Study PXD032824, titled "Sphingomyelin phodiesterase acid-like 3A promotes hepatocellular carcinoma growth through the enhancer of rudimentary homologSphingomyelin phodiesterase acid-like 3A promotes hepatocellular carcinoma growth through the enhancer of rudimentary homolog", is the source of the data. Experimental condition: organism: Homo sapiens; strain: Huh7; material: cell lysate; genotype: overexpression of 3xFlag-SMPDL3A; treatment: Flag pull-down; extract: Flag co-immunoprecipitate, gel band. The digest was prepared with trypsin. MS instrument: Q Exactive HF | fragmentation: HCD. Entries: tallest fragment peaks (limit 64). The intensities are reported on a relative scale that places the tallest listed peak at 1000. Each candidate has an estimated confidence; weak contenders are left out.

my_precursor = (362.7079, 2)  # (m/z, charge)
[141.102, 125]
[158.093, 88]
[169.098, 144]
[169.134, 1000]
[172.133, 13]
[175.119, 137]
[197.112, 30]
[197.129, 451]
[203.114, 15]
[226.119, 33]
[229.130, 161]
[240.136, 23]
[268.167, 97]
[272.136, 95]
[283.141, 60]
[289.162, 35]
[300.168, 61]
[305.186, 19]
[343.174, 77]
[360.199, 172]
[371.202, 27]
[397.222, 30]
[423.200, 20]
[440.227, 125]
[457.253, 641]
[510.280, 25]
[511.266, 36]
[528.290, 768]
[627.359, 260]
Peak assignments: y1 at 175.119; y3 at 289.162; y4 at 360.199; y5 at 457.253; y5^2 at 229.130; y6 at 528.290; y7 at 627.359; b2 at 197.129; b3 at 268.167; y1-NH3 at 158.093; y3-NH3 at 272.136; y4-NH3 at 343.174; y5-NH3 at 440.227; y6-NH3 at 511.266; a2 at 169.134; int AP-CO at 141.102; int AP at 169.098; int PAG at 226.119; int APA at 240.136; int PAGG at 283.141
Best match: PVAPAGGR
Confidence: 99%
Could also be: none found
Modified residues: none
Formula: C31H53N11O9
Monoisotopic mass: 723.4028 Da
Matched intensity: 95%